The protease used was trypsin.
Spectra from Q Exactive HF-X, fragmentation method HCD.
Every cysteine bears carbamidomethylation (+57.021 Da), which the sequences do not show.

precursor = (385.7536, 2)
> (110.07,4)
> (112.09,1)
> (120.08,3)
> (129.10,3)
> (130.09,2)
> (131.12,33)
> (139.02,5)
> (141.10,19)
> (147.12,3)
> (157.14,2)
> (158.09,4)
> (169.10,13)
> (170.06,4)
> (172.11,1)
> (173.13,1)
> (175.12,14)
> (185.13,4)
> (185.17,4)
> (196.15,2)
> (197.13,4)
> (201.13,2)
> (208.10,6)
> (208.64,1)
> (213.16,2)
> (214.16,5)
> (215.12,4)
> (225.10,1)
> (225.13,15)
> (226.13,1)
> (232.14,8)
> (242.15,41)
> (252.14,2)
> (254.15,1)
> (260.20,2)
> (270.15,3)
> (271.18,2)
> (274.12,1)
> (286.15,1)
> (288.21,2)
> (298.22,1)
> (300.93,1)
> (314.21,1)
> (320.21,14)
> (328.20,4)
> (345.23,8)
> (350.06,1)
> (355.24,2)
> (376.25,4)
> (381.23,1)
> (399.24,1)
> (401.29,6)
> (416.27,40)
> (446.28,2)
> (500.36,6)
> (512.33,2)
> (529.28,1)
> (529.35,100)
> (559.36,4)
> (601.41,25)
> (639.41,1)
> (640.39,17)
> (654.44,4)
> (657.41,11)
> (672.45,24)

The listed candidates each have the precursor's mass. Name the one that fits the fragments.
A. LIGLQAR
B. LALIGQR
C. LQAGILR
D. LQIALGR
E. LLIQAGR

Answer: D, LQIALGR. For the b and y ions, the match counts are 2 for A, 4 for B, 6 for C, 9 for D and 3 for E.

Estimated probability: 99%
Assignments:
112.09 → imm R-NH3
157.14 → internal IA-CO
158.09 → y(1)-NH3+
175.12 → y(1)+
185.13 → internal IA
208.64 → y(4)++
214.16 → a(2)+
215.12 → y(2)-NH3+
225.13 → b(2)-NH3+
232.14 → y(2)+
242.15 → b(2)+
298.22 → internal IAL
328.20 → y(3)-NH3+
345.23 → y(3)+
355.24 → b(3)+
399.24 → y(4)-NH3+
416.27 → y(4)+
512.33 → y(5)-NH3+
529.35 → y(5)+
640.39 → y(6)-NH3+
657.41 → y(6)+